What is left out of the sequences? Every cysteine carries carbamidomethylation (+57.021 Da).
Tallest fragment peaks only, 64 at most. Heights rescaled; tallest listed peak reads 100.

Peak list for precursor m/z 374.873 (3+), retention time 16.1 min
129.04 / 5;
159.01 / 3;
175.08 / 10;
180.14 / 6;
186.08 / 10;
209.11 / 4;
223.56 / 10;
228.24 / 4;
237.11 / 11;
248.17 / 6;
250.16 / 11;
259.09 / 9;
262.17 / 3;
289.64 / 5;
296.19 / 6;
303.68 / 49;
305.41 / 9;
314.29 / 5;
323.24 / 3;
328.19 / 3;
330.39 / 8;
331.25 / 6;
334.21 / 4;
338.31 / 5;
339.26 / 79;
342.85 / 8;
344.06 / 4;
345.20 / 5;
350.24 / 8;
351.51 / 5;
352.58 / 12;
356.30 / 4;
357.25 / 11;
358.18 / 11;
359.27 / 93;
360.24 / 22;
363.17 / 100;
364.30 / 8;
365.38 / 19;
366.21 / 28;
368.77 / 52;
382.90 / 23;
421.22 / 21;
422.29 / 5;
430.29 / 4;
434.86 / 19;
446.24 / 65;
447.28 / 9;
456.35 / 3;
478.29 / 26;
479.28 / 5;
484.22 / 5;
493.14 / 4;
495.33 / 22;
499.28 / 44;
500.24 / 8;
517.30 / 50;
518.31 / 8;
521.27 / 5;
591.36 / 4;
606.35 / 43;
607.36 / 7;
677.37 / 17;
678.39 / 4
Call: HVIAGQASPSR
Confidence in the match: 0.99
Modified residues: none
Explained intensity: 58%
Cleavages seen: 9 of 10
Taxon: Mycobacterium tuberculosis
Observed mass: 1121.597 Da
Specificity: one end was not made by the enzyme
Order not shown by the fragments: H1-V2
What each peak is: 175.08 -> y1; 262.17 -> y2; 359.27 -> y3; 446.24 -> y4; 223.56 -> y4^2; 517.30 -> y5; 259.09 -> y5^2; 323.24 -> y6^2; 237.11 -> b2; 350.24 -> b3; 421.22 -> b4; 478.29 -> b5; 606.35 -> b6; 303.68 -> b6^2; 677.37 -> b7; 339.26 -> b7^2; 382.90 -> b8^2; 250.16 -> y5-H2O^2; 434.86 -> y9-H2O^2; 209.11 -> a2; 360.24 -> y3 M+1; 422.29 -> b4 M+1; 447.28 -> y4 M+1; 479.28 -> b5 M+1; 518.31 -> y5 M+1; 607.36 -> b6 M+1; 678.39 -> b7 M+1

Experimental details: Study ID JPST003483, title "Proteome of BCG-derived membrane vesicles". Source species: Mycobacterium tuberculosis variant bovis BCG. The sample: strain: BCG; material: membrane vesicles; extract: SDS-PAGE in-gel tryptic digest. Protease: trypsin. Source instrument: LTQ Orbitrap Velos Pro. MS2 resolution: low (0.5 m/z tolerance).